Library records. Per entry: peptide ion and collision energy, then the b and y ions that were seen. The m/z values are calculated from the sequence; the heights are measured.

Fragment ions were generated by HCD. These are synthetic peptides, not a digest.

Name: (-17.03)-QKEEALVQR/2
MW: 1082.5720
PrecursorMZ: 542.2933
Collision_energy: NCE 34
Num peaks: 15
175.119 26 y1
240.134 80 b2
303.178 48 y2
369.177 40 b3
402.246 82 y3
486.777 4 y8(2+)
498.219 22 b4
515.330 86 y4
569.257 17 b5
586.367 100 y5
682.341 9 b6
715.410 69 y6
781.409 4 b7
844.452 70 y7
909.468 1 b8

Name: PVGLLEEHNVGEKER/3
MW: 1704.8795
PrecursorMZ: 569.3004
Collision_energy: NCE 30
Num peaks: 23
175.119 4 y1
197.128 13 b2
254.150 6 b3
367.234 4 b4
416.220 2 y7(2+)
432.257 3 y3
438.235 3 b8(2+)
480.318 1 b5
484.749 7 y8(2+)
495.256 6 b9(2+)
549.270 6 y9(2+)
561.299 1 y4
613.792 9 y10(2+)
618.321 14 y5
670.334 19 y11(2+)
717.389 8 y6
726.876 6 y12(2+)
755.386 100 y13(2+)
804.921 33 y14(2+)
831.432 11 y7
968.491 6 y8
1097.533 3 y9
1226.576 3 y10

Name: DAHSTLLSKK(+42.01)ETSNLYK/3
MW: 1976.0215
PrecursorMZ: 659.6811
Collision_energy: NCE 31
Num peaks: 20
147.113 48 y1
310.176 40 y2
324.130 62 b3
512.210 12 b5
512.769 15 y8(2+)
562.309 12 b10(2+)
576.817 16 y9(2+)
620.333 16 y10(2+)
624.335 26 y5
625.294 42 b6
725.383 47 y6
738.378 40 b7
777.892 12 b14(2+)
783.940 30 y13(2+)
825.410 36 b8
827.457 100 y14(2+)
834.434 10 b15(2+)
854.425 81 y7
1024.531 66 y8
1239.658 11 y10

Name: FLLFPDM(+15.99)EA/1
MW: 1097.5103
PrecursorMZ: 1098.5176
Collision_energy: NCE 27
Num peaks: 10
261.160 11 b2
366.133 6 y3
374.244 13 b3
481.160 3 y4
521.312 2 b4
578.213 100 y5
725.281 27 y6
838.365 3 y7
880.427 1 b7
1009.470 1 b8

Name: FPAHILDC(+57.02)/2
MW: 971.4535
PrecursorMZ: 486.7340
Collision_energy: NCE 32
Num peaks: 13
179.048 100 y1
245.128 5 b2
294.075 70 y2
397.713 3 b7(2+)
407.159 5 y3
413.200 13 y7(2+)
453.224 30 b4
566.309 28 b5
657.302 8 y5
679.393 10 b6
728.340 11 y6
794.420 20 b7
825.392 23 y7

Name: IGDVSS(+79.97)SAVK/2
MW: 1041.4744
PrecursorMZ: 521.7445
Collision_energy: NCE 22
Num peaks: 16
147.113 15 y1
171.113 28 b2
246.181 5 y2
286.140 36 b3
317.218 2 y3
385.208 18 b4
404.250 3 y4
436.692 4 y8(2+)
465.202 4 y9(2+)
472.240 22 b5
571.249 9 y5
658.281 44 y6
757.349 23 y7
872.376 47 y8
896.376 2 b9
929.398 100 y9

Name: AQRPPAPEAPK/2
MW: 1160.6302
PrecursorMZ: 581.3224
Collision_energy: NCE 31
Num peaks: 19
147.113 10 y1
200.103 4 b2
244.166 90 y2
315.203 24 y3
356.204 21 b3
359.703 3 b7(2+)
403.724 1 y8(2+)
424.225 10 b8(2+)
459.743 10 b9(2+)
508.270 2 b10(2+)
541.298 13 y5
545.804 2 y10(2+)
621.347 23 b6
709.388 1 y7
718.399 2 b7
806.441 25 y8
847.442 54 b8
918.479 100 b9
962.542 3 y9

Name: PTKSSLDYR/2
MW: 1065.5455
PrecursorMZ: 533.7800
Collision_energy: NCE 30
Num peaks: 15
175.119 7 y1
199.108 19 b2
327.203 10 b3
338.182 100 y2
414.235 5 b4
434.730 29 y7(2+)
453.209 4 y3
485.254 23 y8(2+)
501.267 2 b5
566.293 4 y4
653.325 14 y5
729.378 23 b7
740.357 56 y6
868.452 33 y7
969.500 20 y8

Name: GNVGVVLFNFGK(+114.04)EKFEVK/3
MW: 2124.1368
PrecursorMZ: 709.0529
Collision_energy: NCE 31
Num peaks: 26
147.113 12 y1
172.072 89 b2
246.181 19 y2
271.140 17 b3
328.162 15 b4
375.224 6 y3
427.230 13 b5
522.292 8 y4
539.798 4 y8(2+)
613.332 8 y9(2+)
650.387 8 y5
670.354 18 y10(2+)
743.888 46 y11(2+)
779.430 6 y6
800.430 64 y12(2+)
849.964 100 y13(2+)
899.499 26 y14(2+)
900.494 11 b9
928.009 100 y15(2+)
977.543 15 y16(2+)
1021.568 4 y7
1078.589 18 y8
1225.658 11 y9
1339.700 11 y10
1486.769 7 y11
1599.853 2 y12